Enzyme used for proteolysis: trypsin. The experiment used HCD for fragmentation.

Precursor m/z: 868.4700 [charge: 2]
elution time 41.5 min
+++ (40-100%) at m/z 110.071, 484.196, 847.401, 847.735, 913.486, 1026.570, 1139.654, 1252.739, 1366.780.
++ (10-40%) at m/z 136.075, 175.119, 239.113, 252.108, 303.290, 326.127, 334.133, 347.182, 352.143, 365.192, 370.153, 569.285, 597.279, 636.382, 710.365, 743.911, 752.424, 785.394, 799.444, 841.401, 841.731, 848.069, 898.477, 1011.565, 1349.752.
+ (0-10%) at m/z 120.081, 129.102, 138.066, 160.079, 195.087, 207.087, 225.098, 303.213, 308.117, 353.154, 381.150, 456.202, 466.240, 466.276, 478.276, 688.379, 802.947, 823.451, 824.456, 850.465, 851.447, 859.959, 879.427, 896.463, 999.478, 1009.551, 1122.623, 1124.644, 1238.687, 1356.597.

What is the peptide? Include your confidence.
1) MTHNLLLNYGLYRK	0.99

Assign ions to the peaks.
- 110.071: Imm-H
- 1026.570: y8
- 1139.654: y9
- 1366.780: y11
- 913.486: y7
- 1252.739: y10
- 484.196: b4
- 252.108: int HN
- 597.279: b5
- 370.153: b3
- 752.424: y12^2
- 352.143: b3-18
- 799.444: y6
- 710.365: b6
- 636.382: y5
- 569.285: a5
- 239.113: int TH
- 365.192: int HNL
- 743.911: y12-17^2
- 136.075: Imm-Y
- 1349.752: y11-17
- 896.463: y7-17
- 802.947: y13^2
- 859.959: prec-17^2
- 456.202: a4
- 129.102: y1-18
- 466.240: int THNL
- 823.451: b7
- 1009.551: y8-17
- 303.213: y2
- 1122.623: y9-17
- 353.154: int THN
- 466.276: y3
- 478.276: int HNLL

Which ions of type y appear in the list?
y2, y3, y5, y6, y7, y8, y9, y10, y11, y12 and y13.

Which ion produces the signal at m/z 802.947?
It is y13^2 at m/z 802.947: the last 13 residues (THNLLLNYGLYRK), charge 2+.

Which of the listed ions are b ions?
b3, b4, b5, b6 and b7.